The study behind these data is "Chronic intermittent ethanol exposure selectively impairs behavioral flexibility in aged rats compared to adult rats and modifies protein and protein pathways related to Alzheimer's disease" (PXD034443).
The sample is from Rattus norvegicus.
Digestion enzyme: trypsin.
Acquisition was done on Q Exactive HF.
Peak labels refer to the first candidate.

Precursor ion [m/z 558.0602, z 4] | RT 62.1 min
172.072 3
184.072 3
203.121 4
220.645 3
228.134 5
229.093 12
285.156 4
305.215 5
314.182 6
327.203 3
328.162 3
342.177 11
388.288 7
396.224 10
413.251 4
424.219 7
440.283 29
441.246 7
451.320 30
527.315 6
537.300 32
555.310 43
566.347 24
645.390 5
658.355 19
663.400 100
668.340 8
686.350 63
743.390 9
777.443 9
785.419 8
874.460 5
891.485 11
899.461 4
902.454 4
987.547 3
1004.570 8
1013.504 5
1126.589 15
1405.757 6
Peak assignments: int. GN (172.07) | int. NL (228.13) | int. NN (229.09) | int. GNL (285.16) | whole tag (305.22) | int. NLV (327.20) | int. VGGN (328.16) | int. INN (342.18) | a1 (440.28) | y14^4 (441.25) | y1 (451.32) | a2 (527.32) | b2-H2O (537.30) | b2 (555.31) | y2 (566.35) | y3-H2O (645.39) | a3 (658.36) | y3 (663.40) | b3-H2O (668.34) | b3 (686.35) | y4 (777.44) | b4 (785.42) | y5-NH3 (874.46) | y5 (891.49) | b6 (899.46) | y6-NH3 (987.55) | y6 (1004.57) | b7 (1013.50) | b8 (1126.59)
Peptide call: [+304.2071]-YSMVGGNLVINNPDK[+304.2071]
Est. probability: 0.99
Alternatives: nothing close
Modifications: a TMTpro tag on the N-terminus and a TMTpro tag on K15
Molecular formula: C86[13C]14H163N21[15N]4O29S
Error: -0.2 ppm
Bond coverage: 13 of 14
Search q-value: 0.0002
Protein match: Contactin-1 (Cntn1, Q63198)
Location: 91-105
Measured neutral mass: 2228.212 Da
Stretches of unproven order: none